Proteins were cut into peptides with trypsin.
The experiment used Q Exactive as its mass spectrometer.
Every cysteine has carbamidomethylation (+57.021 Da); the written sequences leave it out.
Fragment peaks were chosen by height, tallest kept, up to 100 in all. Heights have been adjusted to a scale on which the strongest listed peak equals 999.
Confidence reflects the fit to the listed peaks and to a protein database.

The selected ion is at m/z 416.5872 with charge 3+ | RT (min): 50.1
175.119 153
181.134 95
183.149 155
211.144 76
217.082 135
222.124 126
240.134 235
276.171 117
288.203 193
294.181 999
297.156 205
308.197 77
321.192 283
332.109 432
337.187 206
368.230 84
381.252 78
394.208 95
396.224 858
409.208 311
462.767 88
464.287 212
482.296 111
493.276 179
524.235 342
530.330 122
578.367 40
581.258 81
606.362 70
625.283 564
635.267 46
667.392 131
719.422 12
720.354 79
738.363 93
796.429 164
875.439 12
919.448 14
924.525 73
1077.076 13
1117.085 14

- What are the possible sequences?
  PLIKEHIELR (99%)

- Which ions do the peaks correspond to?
  y(1) at 175.119, a(2) at 183.149, b(2) at 211.144, y(2) at 288.203, y(7)^2 at 462.767, y(4) at 530.330, y(5) at 667.392, y(6) at 796.429, y(7) at 924.525

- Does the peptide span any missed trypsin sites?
  The enzyme failed to cut after K4, giving a count of 1.

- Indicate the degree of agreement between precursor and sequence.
  0.0 ppm, based on a calculated m/z of 416.5872.

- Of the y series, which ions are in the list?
  y1, y2, y4, y5, y6 and y7.